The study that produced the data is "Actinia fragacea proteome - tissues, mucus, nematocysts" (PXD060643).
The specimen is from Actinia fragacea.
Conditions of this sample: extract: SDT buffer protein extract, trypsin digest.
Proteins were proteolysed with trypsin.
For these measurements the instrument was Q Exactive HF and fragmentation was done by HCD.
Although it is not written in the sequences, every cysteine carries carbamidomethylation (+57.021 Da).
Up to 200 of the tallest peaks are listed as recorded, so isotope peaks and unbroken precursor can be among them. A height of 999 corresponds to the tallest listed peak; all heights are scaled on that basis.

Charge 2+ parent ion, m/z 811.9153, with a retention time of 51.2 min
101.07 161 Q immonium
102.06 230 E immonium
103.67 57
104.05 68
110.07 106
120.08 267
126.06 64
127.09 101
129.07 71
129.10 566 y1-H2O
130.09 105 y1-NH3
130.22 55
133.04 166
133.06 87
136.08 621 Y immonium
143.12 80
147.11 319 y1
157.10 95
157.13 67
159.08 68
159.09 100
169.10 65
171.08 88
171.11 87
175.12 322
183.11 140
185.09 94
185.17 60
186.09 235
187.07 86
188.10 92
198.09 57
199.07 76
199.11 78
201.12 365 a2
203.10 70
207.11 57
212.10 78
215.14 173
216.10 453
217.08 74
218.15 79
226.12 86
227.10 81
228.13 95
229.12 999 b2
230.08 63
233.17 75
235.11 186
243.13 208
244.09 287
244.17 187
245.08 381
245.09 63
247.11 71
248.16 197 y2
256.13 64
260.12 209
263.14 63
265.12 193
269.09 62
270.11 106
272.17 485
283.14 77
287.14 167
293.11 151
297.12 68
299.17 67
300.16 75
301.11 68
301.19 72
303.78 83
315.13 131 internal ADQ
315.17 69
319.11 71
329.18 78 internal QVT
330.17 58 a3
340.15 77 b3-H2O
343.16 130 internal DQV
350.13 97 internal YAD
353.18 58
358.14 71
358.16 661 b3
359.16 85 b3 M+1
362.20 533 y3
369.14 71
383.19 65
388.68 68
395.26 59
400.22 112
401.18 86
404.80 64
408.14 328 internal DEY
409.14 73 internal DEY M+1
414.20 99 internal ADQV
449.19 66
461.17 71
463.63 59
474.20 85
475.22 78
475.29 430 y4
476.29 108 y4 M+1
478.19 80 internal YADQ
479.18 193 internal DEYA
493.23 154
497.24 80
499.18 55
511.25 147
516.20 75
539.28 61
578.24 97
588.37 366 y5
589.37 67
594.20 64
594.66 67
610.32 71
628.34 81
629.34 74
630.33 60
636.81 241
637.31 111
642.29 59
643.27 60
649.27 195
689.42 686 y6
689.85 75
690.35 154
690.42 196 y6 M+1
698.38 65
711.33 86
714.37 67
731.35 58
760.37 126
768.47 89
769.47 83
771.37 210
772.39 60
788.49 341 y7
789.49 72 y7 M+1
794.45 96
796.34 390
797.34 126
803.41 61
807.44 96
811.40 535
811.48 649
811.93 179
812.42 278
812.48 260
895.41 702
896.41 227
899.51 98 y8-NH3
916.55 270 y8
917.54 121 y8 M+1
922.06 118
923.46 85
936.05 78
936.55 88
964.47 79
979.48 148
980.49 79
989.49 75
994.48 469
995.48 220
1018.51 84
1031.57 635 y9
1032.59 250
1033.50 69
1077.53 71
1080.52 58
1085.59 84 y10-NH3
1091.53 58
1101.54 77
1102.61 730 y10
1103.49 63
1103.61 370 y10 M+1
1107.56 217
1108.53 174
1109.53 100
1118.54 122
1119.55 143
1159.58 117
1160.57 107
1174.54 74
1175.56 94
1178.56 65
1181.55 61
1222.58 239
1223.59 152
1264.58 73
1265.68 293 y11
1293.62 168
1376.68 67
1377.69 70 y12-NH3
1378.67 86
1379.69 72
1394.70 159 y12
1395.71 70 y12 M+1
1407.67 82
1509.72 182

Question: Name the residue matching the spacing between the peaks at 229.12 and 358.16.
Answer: Here the gap is 129.04, a match for glutamate (E) with its residue mass of 129.04.

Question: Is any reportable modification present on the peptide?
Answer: No.

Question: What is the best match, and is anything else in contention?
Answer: IDEYADQVTLLNTK
Est. probability: 0.90

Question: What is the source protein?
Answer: Major antigen-like (LOC116302485, A0A6P8ILG1, Actinia tenebrosa), residues 1896 to 1909.

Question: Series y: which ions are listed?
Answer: y1, y2, y3, y4, y5, y6, y7, y8, y9, y10, y11 and y12.

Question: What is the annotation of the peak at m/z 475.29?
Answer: Peak m/z 475.29 -> y4: the last 4 residues (LNTK), charge 1+.